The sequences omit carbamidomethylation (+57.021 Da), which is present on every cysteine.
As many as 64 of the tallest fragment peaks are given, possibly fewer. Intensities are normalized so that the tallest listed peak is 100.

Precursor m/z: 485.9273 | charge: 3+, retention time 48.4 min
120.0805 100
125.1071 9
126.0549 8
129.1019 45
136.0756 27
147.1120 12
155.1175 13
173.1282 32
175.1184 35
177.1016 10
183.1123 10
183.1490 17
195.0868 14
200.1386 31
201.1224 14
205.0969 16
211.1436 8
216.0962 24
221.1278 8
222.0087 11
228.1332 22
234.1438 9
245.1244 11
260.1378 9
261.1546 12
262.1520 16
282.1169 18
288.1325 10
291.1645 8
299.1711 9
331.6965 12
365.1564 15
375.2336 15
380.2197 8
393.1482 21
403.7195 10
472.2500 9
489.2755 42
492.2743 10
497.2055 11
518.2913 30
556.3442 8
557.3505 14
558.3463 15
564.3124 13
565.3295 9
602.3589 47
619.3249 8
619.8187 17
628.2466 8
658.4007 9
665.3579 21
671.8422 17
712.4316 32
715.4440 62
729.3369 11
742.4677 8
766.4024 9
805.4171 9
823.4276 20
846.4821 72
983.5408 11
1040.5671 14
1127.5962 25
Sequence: LSQSGHMLLNLSR [0.99]
Modified residues: none
Formula: C61H106N20O19S
Monoisotopic mass: 1454.7664 Da
Mass error: -4.3 ppm
Explained intensity: 40%
Protein match: E3 SUMO-protein ligase RanBP2 (Ranbp2, Q9ERU9)
Location: 351-363
Neutral mass: 1454.760 Da
Order not fixed by the main ion series: none
Annotated peaks:
a2: 173.1282
y1: 175.1184
b2-H2O: 183.1123
b2: 201.1224
y2-NH3: 245.1244
y2: 262.1520
int(SGH): 282.1169
y3: 375.2336
y4-NH3: 472.2500
y4: 489.2755
y8++: 492.2743
y5: 602.3589
y11-H2O++: 619.3249
y11-NH3++: 619.8187
y12++: 671.8422
y6: 715.4440
y7: 846.4821
y8: 983.5408
y9: 1040.5671
y10: 1127.5962
Further peaks fit a co-eluting peptide: FGTFGGLGSK/2 at m/z 485.75, with y1 147.1120, b2 205.0969, y2 234.1438, y3 291.1645, y6 518.2913, y7 665.3579, y8 766.4024, y9 823.4276

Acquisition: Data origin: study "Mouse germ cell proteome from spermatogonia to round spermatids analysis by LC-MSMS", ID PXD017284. Species of origin: Mus musculus. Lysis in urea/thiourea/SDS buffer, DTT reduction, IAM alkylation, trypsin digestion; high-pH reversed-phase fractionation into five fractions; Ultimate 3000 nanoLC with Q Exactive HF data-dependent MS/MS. Sample conditions: material: male germ cells; fraction: fraction 5. Enzymatic digestion was performed using trypsin. Acquisition details: instrument Q Exactive HF, fragmentation HCD.